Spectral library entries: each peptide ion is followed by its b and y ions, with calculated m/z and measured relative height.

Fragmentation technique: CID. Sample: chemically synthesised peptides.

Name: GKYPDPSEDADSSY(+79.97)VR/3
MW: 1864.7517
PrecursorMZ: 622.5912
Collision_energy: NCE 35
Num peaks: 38
175.119 10 y1
186.124 80 b2
274.187 100 y2
302.628 40 y4^2
329.663 20 b6^2
346.144 150 y5^2
349.187 160 b3
373.179 30 b7^2
403.658 120 y6^2
437.701 140 b8^2
439.176 120 y7^2
446.240 90 b4
495.214 130 b9^2
496.690 70 y8^2
517.217 509 y3
530.733 320 b10^2
561.267 669 b5
588.246 889 b11^2
604.249 999 y4
631.762 40 b12^2
653.253 929 y11^2
658.320 30 b6
675.278 180 b13^2
691.281 559 y5
710.767 60 y12^2
745.352 70 b7
759.293 220 y13^2
796.793 40 b14^2
806.308 659 y6
840.825 310 y14^2
846.327 50 b15^2
874.394 170 b8
877.345 90 y7
904.872 10 y15^2
989.421 110 b9
992.372 90 y8
1060.458 130 b10
1175.485 110 b11

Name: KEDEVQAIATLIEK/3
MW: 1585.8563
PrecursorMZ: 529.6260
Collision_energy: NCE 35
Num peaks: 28
258.145 20 b2
276.155 40 y2
301.145 30 b5^2
302.189 20 y5^2
337.708 40 y6^2
365.174 240 b6^2
373.172 10 b3
389.239 140 y3
394.250 180 y7^2
400.693 370 b7^2
429.768 120 y8^2
457.235 480 b8^2
492.753 519 b9^2
493.798 180 y9^2
502.214 230 b4
543.277 80 b10^2
599.819 110 b11^2
601.283 280 b5
603.371 490 y5
656.361 240 b12^2
674.408 999 y6
720.883 140 b13^2
729.341 210 b6
787.492 220 y7
800.378 509 b7
858.529 240 y8
913.463 40 b8
986.588 10 y9

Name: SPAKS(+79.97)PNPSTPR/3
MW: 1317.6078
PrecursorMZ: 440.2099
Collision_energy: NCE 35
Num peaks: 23
175.119 16 y1
185.092 164 b2
187.113 16 y3^2
230.629 16 y4^2
256.129 49 b3
272.172 82 y2
279.156 803 y5^2
324.641 229 b6^2
373.219 508 y3
381.663 688 b7^2
384.704 213 y7^2
430.189 115 b8^2
460.251 147 y4
468.203 33 y8^2
473.705 66 b9^2
524.229 98 b10^2
532.250 311 y9^2
551.223 98 b5
557.304 671 y5
567.769 999 y10^2
572.755 33 b11^2
616.295 164 y11^2
762.318 197 b7

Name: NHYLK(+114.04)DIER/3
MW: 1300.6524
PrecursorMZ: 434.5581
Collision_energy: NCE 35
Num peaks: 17
175.119 50 y1
252.109 90 b2
304.162 220 y2
385.701 250 b5^2
387.709 230 y5^2
415.172 999 b3
417.246 330 y3
443.214 70 b6^2
444.251 30 y6^2
499.756 70 b7^2
525.783 140 y7^2
528.257 250 b4
532.273 529 y4
564.278 30 b8^2
594.312 250 y8^2
770.394 20 b5
774.410 10 y5

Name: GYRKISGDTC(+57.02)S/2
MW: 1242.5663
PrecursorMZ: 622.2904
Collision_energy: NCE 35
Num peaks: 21
221.092 20 b2
266.081 160 y2
367.128 220 y3
377.193 150 b3
381.716 20 b7^2
434.197 20 y8^2
439.230 90 b8^2
482.155 20 y4
489.754 160 b9^2
505.288 180 b4
512.248 50 y9^2
539.177 100 y5
569.769 669 b10^2
593.780 80 y10^2
705.404 140 b6
739.293 40 y7
762.426 120 b7
867.388 90 y8
877.453 999 b8
978.500 280 b9
1023.489 20 y9

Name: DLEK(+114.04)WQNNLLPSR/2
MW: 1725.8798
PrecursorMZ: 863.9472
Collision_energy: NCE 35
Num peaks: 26
262.151 10 y2
358.161 30 b3
359.204 999 y3
471.262 10 y8^2
472.288 320 y4
571.765 10 b8^2
585.372 90 y5
600.299 70 b4
685.370 130 y10^2
699.415 140 y6
733.375 30 b11^2
749.892 80 y11^2
776.891 20 b12^2
786.378 90 b5
806.434 290 y12^2
813.458 160 y7
914.437 60 b6
941.516 180 y8
1028.480 50 b7
1127.596 260 y9
1142.522 50 b8
1255.607 170 b9
1368.691 849 b10
1369.734 320 y10
1465.743 20 b11
1552.775 30 b12

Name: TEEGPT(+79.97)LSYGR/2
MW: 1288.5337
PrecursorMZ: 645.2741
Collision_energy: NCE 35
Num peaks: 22
231.098 240 b2
232.140 100 y2
298.164 20 y5^2
360.140 190 b3
395.204 310 y3
417.162 110 b4
437.197 20 y7^2
465.708 60 y8^2
482.236 999 y4
514.214 70 b5
530.229 899 y9^2
594.750 30 y10^2
595.320 270 y5
695.228 20 b6
776.334 60 y6
808.312 150 b7
873.387 180 y7
895.344 40 b8
930.408 519 y8
1058.408 20 b9
1059.451 90 y9
1115.429 10 b10

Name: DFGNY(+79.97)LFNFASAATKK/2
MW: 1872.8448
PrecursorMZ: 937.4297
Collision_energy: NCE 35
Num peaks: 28
376.255 50 y3
434.167 20 b4
447.293 70 y4
518.330 60 y5
599.335 10 y11^2
605.362 170 y6
676.399 230 y7
677.197 180 b5
720.850 60 y12^2
777.871 100 y13^2
790.281 130 b6
806.382 420 y14^2
823.467 230 y8
864.377 20 b15^2
879.916 999 y15^2
1051.392 50 b8
1084.579 430 y10
1197.663 290 y11
1198.460 200 b9
1269.498 60 b10
1356.530 20 b11
1427.567 30 b12
1440.692 60 y12
1498.604 40 b13
1554.735 10 y13
1599.652 10 b14
1611.757 10 y14
1727.746 20 b15

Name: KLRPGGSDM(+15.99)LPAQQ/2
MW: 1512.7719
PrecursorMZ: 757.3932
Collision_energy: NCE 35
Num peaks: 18
275.135 35 y2
398.287 140 b3
443.225 456 y4
536.284 18 b10^2
556.309 53 y5
584.811 35 b11^2
620.329 70 b12^2
684.359 999 b13^2
693.346 140 y13^2
696.415 35 b7
703.344 140 y6
811.442 368 b8
958.477 53 b9
1071.562 596 b10
1116.499 175 y11
1239.651 123 b12
1272.600 35 y12
1367.710 35 b13

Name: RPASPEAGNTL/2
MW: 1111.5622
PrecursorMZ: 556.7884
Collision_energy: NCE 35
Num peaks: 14
233.150 50 y2
254.161 20 b2
325.198 20 b3
412.230 90 b4
440.717 50 b9^2
475.251 50 y5
491.241 999 b10^2
638.326 90 b6
701.346 80 y7
709.363 90 b7
766.384 40 b8
788.378 20 y8
880.427 120 b9
981.475 20 b10

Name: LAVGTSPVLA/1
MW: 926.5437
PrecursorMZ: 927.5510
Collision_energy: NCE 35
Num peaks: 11
284.197 33 b3
399.260 649 y4
442.266 50 b5
486.292 200 y5
529.298 200 b6
587.340 33 y6
626.351 117 b7
644.361 233 y7
725.419 500 b8
743.430 749 y8
838.503 999 b9

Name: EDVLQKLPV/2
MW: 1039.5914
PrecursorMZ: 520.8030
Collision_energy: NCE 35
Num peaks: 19
215.139 999 y2
228.663 20 y4^2
245.077 60 b2
328.223 70 y3
344.145 90 b3
349.234 60 y6^2
357.195 10 b6^2
398.768 50 y7^2
413.737 40 b7^2
456.318 430 y4
457.229 160 b4
462.263 410 b8^2
584.377 230 y5
585.288 160 b5
697.461 160 y6
713.383 120 b6
796.529 90 y7
826.467 989 b7
923.520 40 b8